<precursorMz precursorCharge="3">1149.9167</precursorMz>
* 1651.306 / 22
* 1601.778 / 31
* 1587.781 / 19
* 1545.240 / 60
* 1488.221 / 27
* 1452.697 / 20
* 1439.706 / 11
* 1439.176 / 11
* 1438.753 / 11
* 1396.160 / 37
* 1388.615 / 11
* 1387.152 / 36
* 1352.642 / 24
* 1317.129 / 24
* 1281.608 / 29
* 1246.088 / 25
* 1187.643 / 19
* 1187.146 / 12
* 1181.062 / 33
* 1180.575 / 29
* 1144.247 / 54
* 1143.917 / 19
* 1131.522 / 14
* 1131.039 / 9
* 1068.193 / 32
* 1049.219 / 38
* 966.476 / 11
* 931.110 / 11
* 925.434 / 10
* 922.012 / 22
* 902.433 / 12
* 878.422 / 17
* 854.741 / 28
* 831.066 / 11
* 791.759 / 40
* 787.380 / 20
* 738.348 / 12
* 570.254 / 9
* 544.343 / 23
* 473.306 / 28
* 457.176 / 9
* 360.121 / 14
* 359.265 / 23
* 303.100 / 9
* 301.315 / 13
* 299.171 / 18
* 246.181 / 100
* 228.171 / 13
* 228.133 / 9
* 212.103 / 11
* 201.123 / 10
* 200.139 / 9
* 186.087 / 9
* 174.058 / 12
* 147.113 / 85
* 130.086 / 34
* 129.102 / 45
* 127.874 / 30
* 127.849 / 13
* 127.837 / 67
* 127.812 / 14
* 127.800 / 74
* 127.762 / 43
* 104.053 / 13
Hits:
#1 [Acetyl]-MEGPLSVFGDRSTGEAVRSQNVMAAASIANIVK (confident)
Intensity explained: 65%
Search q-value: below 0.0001
From protein: T-complex protein 1 subunit alpha (Tcp1, P11983)
Taxon: Mus musculus
Peak labels:
* 1651.306 / 22 b32^2+
* 1601.778 / 31 b31^2+
* 1587.781 / 19 ?
* 1545.240 / 60 b30^2+
* 1488.221 / 27 b29^2+
* 1452.697 / 20 b28^2+
* 1439.706 / 11 ?
* 1439.176 / 11 ?
* 1438.753 / 11 ?
* 1396.160 / 37 b27^2+
* 1388.615 / 11 ?
* 1387.152 / 36 b27-18^2+
* 1352.642 / 24 b26^2+
* 1317.129 / 24 b25^2+
* 1281.608 / 29 b24^2+
* 1246.088 / 25 b23^2+
* 1187.643 / 19 y23^2+ 13C
* 1187.146 / 12 y23^2+
* 1181.062 / 33 ?
* 1180.575 / 29 b22^2+
* 1144.247 / 54 precursor-17^3+
* 1143.917 / 19 precursor-18^3+
* 1131.522 / 14 ?
* 1131.039 / 9 b21^2+
* 1068.193 / 32 ?
* 1049.219 / 38 y31^3+
* 966.476 / 11 b18^2+
* 931.110 / 11 ?
* 925.434 / 10 ?
* 922.012 / 22 y18^2+
* 902.433 / 12 ?
* 878.422 / 17 ?
* 854.741 / 28 ?
* 831.066 / 11 ?
* 791.759 / 40 ?
* 787.380 / 20 ?
* 738.348 / 12 b7-18
* 570.254 / 9 b5
* 544.343 / 23 y5
* 473.306 / 28 y4
* 457.176 / 9 b4
* 360.121 / 14 b3
* 359.265 / 23 y3
* 303.100 / 9 b2
* 301.315 / 13 ?
* 299.171 / 18 int. IAN
* 246.181 / 100 y2
* 228.171 / 13 y2-18
* 228.133 / 9 int. NI
* 212.103 / 11 ?
* 201.123 / 10 int. LS
* 200.139 / 9 int. NI-28
* 186.087 / 9 int. AN
* 174.058 / 12 b1
* 147.113 / 85 y1
* 130.086 / 34 y1-17
* 129.102 / 45 y1-18
* 127.874 / 30 ?
* 127.849 / 13 ?
* 127.837 / 67 ?
* 127.812 / 14 ?
* 127.800 / 74 ?
* 127.762 / 43 ?
* 104.053 / 13 imm(M)

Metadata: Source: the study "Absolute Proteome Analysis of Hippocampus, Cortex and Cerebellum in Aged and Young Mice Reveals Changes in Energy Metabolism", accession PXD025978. Organism: Mus musculus. Cleaved with trypsin. Setup: Q Exactive HF, HCD.